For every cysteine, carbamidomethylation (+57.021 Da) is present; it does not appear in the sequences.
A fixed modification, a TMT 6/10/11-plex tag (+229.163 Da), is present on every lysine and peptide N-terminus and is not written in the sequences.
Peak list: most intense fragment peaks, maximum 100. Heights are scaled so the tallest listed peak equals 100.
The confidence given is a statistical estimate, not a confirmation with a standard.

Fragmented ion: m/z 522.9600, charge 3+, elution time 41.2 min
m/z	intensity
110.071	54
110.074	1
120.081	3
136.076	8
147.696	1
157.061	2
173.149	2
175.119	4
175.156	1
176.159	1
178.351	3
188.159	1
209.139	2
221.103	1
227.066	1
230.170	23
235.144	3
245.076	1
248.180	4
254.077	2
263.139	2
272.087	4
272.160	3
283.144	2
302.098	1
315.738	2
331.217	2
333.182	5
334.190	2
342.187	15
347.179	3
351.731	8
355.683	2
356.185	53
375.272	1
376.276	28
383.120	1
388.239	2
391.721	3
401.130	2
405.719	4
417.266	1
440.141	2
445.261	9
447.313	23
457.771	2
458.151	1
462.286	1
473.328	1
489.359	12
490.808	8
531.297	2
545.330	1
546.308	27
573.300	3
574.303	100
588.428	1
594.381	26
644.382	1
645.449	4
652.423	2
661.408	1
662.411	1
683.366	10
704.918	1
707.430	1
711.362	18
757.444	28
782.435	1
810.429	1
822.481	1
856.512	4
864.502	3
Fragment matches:
ion	m/z
imm(H)	110.071
imm(F)	120.081
imm(Y)	136.076
cleaved tag	230.170
VY-CO internal	235.144
VY internal	263.139
b(1)	331.217
b(5)-H2O(2+)	347.179
b(5)(2+)	356.185
y(1)	376.276
b(2)	388.239
b(6)(2+)	405.719
a(3)	417.266
b(3)	445.261
y(2)	447.313
a(4)	546.308
b(4)	574.303
y(3)	594.381
a(5)	683.366
b(5)	711.362
y(4)	757.444
a(6)	782.435
b(6)	810.429
y(5)	856.512
What it could be:
* TGGEHVYFAK (confidence 99%)
PTMs: only the fixed ones
Calculated mass: 1565.8608 Da
Mass error: -1.7 ppm
Intensity explained: 77%
Backbone bonds with an ion: 9 of 9
Observed mass: 1565.858 Da

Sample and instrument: Species listed for the study: Homo sapiens and Mus musculus. Proteins were cut into peptides with trypsin. Instrument: LTQ Orbitrap (fragmentation by HCD).